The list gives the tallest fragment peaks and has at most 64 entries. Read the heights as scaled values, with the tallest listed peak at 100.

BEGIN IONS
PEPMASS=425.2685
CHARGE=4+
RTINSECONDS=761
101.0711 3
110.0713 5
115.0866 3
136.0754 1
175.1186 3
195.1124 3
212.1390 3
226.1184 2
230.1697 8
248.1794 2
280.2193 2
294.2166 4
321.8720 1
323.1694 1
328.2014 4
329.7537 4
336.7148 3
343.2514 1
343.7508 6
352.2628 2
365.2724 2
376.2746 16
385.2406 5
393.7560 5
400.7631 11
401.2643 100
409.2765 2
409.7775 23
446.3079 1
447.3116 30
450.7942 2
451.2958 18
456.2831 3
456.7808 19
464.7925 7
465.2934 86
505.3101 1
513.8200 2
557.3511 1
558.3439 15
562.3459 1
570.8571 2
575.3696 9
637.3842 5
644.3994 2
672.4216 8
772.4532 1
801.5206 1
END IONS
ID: [+229.1629]-K[+229.1629]VDQPPQAK[+229.1629]
Confidence in the match: 0.99
Alternatives: -
Mods: a TMT 6/10/11-plex tag on the N-terminus, a TMT 6/10/11-plex tag on K1 and a TMT 6/10/11-plex tag on K9 | Molecular formula: C68[13C]12H135N16[15N]3O20 | Calculated monoisotopic mass: 1697.0444 Da | Organism: Gallus gallus | Precursor neutral mass: 1697.045 Da
Assigned peaks:
101.0711,Imm-Q
195.1124,PP internal
226.1184,QP internal
230.1697,cleaved tag
294.2166,b1++
323.1694,QPP internal
328.2014,y4-NH3++
336.7148,y4++
343.7508,b2++
376.2746,y1
385.2406,y5++
401.2643,b3++
447.3116,y2
456.2831,b4-H2O++
456.7808,b4-NH3++
465.2934,b4++
505.3101,b5-NH3++
513.8200,b5++
558.3439,y3-NH3
562.3459,b6++
575.3696,y3
672.4216,y4
801.5206,b3

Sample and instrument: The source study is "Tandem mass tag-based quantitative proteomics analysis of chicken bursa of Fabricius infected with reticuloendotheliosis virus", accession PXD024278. The sample is from Gallus gallus. Digest: trypsin. Which instrument and fragmentation? Q Exactive Plus and HCD.